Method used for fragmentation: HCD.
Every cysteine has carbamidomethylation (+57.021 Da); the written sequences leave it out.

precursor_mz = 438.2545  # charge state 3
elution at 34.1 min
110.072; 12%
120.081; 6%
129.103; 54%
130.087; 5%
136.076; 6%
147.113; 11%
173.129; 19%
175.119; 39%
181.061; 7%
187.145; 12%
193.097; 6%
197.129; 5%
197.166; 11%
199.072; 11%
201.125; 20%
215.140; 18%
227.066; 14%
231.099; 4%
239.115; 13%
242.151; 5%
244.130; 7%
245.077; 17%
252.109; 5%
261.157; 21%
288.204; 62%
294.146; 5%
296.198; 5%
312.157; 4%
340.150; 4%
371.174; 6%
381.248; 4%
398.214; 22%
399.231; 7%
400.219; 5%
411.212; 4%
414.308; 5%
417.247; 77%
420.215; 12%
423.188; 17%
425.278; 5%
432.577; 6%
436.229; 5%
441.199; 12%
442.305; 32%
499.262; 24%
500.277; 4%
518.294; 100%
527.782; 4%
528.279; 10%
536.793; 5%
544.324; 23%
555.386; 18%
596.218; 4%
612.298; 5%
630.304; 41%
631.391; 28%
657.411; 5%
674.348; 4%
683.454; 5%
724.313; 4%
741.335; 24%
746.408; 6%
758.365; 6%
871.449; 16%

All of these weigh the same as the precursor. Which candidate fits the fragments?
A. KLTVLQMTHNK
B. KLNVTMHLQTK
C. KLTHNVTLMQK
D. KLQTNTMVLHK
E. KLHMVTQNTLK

Option A. Counting the matched b and y ions gives 11 for A, 1 for B, 1 for C, 1 for D and 1 for E.

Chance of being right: 0.99
Annotation:
110.072	imm. H
129.103	y1-H2O
130.087	y1-NH3
147.113	y1
244.130	y2-NH3
261.157	y2
371.174	y6-NH3²⁺
398.214	y3
399.231	b7-NH3²⁺
414.308	a4
425.278	b4-NH3
432.577	precursor-NH3³⁺
436.229	y7²⁺
442.305	b4
499.262	y4
518.294	b9-NH3²⁺
555.386	b5
612.298	y5-H2O
630.304	y5
683.454	b6
741.335	y6-NH3
758.365	y6
871.449	y7